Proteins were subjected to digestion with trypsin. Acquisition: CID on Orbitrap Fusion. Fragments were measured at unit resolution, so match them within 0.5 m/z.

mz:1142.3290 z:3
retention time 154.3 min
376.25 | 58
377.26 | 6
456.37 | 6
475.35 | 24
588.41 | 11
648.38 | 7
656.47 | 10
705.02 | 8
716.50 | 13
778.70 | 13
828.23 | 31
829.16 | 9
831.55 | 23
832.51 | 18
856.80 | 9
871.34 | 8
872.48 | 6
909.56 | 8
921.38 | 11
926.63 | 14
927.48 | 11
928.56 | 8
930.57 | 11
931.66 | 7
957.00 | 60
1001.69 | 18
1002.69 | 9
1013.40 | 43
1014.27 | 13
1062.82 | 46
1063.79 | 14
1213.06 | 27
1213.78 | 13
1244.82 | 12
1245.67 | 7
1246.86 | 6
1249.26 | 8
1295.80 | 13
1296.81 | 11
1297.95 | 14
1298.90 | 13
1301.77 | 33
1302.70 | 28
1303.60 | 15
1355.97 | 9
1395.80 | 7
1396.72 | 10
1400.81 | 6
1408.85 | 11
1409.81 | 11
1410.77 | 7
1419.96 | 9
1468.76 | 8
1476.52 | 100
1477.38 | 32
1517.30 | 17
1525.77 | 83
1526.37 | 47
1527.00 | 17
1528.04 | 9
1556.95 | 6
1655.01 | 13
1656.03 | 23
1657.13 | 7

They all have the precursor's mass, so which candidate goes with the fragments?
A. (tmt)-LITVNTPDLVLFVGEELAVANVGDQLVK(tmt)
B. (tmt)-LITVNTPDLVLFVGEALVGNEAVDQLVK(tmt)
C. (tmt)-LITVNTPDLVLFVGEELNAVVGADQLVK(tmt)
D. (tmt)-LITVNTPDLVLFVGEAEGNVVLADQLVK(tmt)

B ((tmt)-LITVNTPDLVLFVGEALVGNEAVDQLVK(tmt)). Matched b and y ions: 11 for A, 16 for B, 11 for C and 12 for D.

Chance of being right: 99%
Peaks accounted for:
m/z 376.25: y1 +K(tmt)
m/z 475.35: y2 +V
m/z 588.41: y3 +L
m/z 716.50: y4 +Q
m/z 831.55: y5 +D
m/z 930.57: y6 +V
m/z 1001.69: y7 +A
m/z 1244.82: y9 +NE
m/z 1301.77: y10 +G
m/z 1400.81: y11 +V
m/z 456.37: b2 +(tmt)-LI
m/z 656.47: b4 +TV
m/z 1295.80: b10
m/z 648.38: b10²⁺
m/z 1408.85: b11 +L
m/z 705.02: b11²⁺
m/z 778.70: b12²⁺ +F
m/z 1655.01: b13 +V
m/z 828.23: b13²⁺
m/z 856.80: b14²⁺ +G
m/z 921.38: b15²⁺ +E
m/z 957.00: b16²⁺ +A
m/z 1013.40: b17²⁺ +L
m/z 1062.82: b18²⁺ +V
m/z 1213.06: b21²⁺ +GNE
m/z 1297.95: b23²⁺ +AV
m/z 1525.77: b27²⁺
m/z 926.63: y16-H2O²⁺
m/z 377.26: y1 isotope
m/z 931.66: y6 isotope
m/z 1002.69: y7 isotope
m/z 1245.67: y9 isotope
m/z 1296.81: b10 isotope
m/z 1302.70: y10 isotope
m/z 1409.81: b11 isotope